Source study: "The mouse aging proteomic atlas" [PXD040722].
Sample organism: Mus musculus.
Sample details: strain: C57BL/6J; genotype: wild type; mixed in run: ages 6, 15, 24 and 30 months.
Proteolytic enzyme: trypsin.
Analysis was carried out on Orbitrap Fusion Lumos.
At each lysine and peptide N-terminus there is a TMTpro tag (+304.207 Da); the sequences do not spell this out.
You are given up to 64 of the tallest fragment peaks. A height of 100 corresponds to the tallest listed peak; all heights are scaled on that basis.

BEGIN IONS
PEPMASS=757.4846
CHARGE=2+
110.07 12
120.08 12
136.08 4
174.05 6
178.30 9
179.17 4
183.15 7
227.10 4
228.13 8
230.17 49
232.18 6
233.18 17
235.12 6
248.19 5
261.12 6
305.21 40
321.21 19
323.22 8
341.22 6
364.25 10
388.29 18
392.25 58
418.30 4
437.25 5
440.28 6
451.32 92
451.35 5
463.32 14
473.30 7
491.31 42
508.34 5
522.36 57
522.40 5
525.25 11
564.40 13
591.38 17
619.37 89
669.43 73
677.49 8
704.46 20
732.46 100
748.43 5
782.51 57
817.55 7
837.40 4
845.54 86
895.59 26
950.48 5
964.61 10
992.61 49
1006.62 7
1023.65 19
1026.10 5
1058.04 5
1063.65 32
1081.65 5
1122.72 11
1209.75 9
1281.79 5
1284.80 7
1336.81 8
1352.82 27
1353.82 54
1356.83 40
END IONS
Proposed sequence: SVQLLFAK
Estimated probability: 99%
Molecular formula: C59[13C]14H122N12[15N]4O17 | Calculated mass: 1512.9525 Da | Explained intensity: 69% | Bond coverage: 7 of 7 | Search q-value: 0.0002 | Neutral mass: 1512.955 Da | Order taken from the database: none
Identified fragments: 732.46 = b4; 451.32 = y1; 619.37 = b3; 845.54 = b5; 669.43 = y3; 392.25 = b1; 782.51 = y4; 522.36 = y2; 992.61 = b6; 491.31 = b2; 305.21 = whole tag; 1063.65 = b7; 895.59 = y5; 704.46 = a4; 1023.65 = y6; 591.38 = a3; 463.32 = a2; 120.08 = imm. F; 1122.72 = y7; 364.25 = a1; 964.61 = a6; 228.13 = int(VQ); 1006.62 = y6-NH3; 473.30 = b2-H2O; 817.55 = a5; 341.22 = int(VQL)